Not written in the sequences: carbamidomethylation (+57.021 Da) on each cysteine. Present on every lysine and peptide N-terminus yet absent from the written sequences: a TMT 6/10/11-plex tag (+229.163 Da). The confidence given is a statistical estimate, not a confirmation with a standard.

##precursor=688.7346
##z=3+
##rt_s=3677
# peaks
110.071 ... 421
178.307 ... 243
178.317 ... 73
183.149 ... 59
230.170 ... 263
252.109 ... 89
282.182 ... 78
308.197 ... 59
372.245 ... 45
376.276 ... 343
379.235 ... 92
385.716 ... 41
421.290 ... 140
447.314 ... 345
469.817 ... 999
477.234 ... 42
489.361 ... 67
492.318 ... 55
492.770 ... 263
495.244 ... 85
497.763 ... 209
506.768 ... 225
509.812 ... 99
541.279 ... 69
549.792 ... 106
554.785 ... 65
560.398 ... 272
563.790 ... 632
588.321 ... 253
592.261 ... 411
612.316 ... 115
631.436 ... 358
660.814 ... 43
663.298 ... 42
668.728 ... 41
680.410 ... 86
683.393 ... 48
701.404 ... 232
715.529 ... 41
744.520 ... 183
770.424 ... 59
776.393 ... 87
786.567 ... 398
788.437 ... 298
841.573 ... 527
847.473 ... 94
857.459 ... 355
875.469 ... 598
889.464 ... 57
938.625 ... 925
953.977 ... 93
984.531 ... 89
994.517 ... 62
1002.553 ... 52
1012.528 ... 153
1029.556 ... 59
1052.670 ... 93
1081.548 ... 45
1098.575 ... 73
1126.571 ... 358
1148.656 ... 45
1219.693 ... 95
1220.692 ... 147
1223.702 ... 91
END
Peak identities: 376.276: y1; 447.314: y2; 560.398: y3; 631.436: y4; 744.520: y5; 841.573: y6; 421.290: y6 2+; 938.625: y7; 469.817: y7 2+; 1052.670: y8; 372.245: b2; 588.321: b4; 701.404: b5; 788.437: b6; 875.469: b7; 1012.528: b8; 506.768: b8 2+; 1126.571: b9; 563.790: b9 2+; 612.316: b10 2+; 683.393: b5-H2O; 770.424: b6-H2O; 857.459: b7-H2O; 994.517: b8-H2O; 497.763: b8-H2O 2+; 554.785: b9-H2O 2+; 847.473: a7; 984.531: a8; 1098.575: a9; 252.109: HN internal; 282.182: PLA internal; 308.197: PPL internal; 379.235: PPLA internal; 492.318: PPLAL internal; 110.071: Imm-H; 230.170: tag ion
Plausible peptides:
1. AASELSSHNPPLALAK (0.99)
Formula: C86[13C]8H156N22[15N]2O27
Error: +1.9 ppm
Cleavages seen: 13 of 15

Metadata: Sample organism: Arabidopsis thaliana. The sample: strain: Col-4; material: seedlings; genotype: wild type; medium: half-strength Murashige and Skoog, 1% sucrose, agar; fraction: 5. The peptides result from digestion with trypsin. Recorded with HCD fragmentation (instrument: Orbitrap Fusion Lumos).